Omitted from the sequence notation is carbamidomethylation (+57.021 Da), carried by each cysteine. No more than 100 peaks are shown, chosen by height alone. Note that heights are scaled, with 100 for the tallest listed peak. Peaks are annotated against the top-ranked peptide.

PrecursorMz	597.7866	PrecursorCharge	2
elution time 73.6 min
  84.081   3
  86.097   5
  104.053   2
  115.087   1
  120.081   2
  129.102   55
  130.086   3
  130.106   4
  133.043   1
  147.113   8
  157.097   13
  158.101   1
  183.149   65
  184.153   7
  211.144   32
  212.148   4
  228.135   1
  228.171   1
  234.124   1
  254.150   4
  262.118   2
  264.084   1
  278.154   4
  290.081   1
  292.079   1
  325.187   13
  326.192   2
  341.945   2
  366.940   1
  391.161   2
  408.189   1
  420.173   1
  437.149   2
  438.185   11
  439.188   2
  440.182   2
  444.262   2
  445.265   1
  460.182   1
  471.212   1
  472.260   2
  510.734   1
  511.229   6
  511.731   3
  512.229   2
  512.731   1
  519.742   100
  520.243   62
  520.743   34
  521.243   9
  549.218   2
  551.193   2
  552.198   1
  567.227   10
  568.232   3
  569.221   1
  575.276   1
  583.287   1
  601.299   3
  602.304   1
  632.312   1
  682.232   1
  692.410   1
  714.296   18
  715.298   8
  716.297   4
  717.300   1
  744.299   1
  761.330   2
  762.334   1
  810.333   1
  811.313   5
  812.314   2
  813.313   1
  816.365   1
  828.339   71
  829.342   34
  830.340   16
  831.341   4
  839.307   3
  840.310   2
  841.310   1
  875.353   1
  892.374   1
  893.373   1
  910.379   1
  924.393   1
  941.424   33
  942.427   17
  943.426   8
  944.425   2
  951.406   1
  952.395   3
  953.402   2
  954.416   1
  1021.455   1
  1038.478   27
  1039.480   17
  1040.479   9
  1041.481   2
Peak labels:
* 84.081 = immonium K-NH3
* 86.097 = immonium L/I
* 104.053 = immonium M
* 120.081 = immonium F
* 129.102 = a2
* 130.086 = y1-NH3
* 130.106 = a2 iso1
* 133.043 = immonium C(cam)
* 147.113 = y1
* 157.097 = b2
* 158.101 = b2 iso1
* 183.149 = internal PL-CO
* 184.153 = internal PL-CO iso1
* 211.144 = internal PL
* 212.148 = internal PL iso1
* 228.135 = internal LN
* 234.124 = internal NF-CO
* 254.150 = b3
* 262.118 = internal NF
* 264.084 = internal CM-CO
* 278.154 = y2
* 290.081 = internal EC
* 292.079 = internal CM
* 325.187 = internal PLN
* 326.192 = internal PLN iso1
* 391.161 = internal NFE
* 420.173 = y3-H2O
* 437.149 = internal FEC
* 438.185 = y3
* 439.188 = y3 iso1
* 471.212 = y7++
* 472.260 = internal PLNF
* 510.734 = y8-H2O++
* 511.229 = y8-NH3++
* 511.731 = y8-NH3++ iso1
* 512.229 = y8-NH3++ iso2
* 512.731 = y8-NH3++ iso3
* 519.742 = y8++
* 520.243 = y8++ iso1
* 520.743 = y8++ iso2
* 521.243 = y8++ iso3
* 549.218 = y4-H2O
* 551.193 = internal NFEC
* 552.198 = internal NFEC iso1
* 567.227 = y4
* 568.232 = y4 iso1
* 601.299 = internal PLNFE
* 602.304 = internal PLNFE iso1
* 714.296 = y5
* 715.298 = y5 iso1
* 716.297 = y5 iso2
* 717.300 = y5 iso3
* 761.330 = internal PLNFEC
* 762.334 = internal PLNFEC iso1
* 810.333 = y6-H2O
* 811.313 = y6-NH3
* 812.314 = y6-NH3 iso1
* 813.313 = y6-NH3 iso2
* 828.339 = y6
* 829.342 = y6 iso1
* 830.340 = y6 iso2
* 831.341 = y6 iso3
* 924.393 = y7-NH3
* 941.424 = y7
* 942.427 = y7 iso1
* 943.426 = y7 iso2
* 944.425 = y7 iso3
* 1021.455 = y8-NH3
* 1038.478 = y8
* 1039.480 = y8 iso1
* 1040.479 = y8 iso2
* 1041.481 = y8 iso3
Interpretation: GVPLNFECMK
Certainty: 99%
Chemical formula: C52H83N13O15S2 | Explained intensity: 96% | Neutral mass: 1193.559 Da | Order not fixed by the main ion series: G1-V2

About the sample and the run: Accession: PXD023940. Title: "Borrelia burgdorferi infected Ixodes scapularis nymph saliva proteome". Proteins were subjected to digestion with trypsin. Note that the instrument was Q Exactive.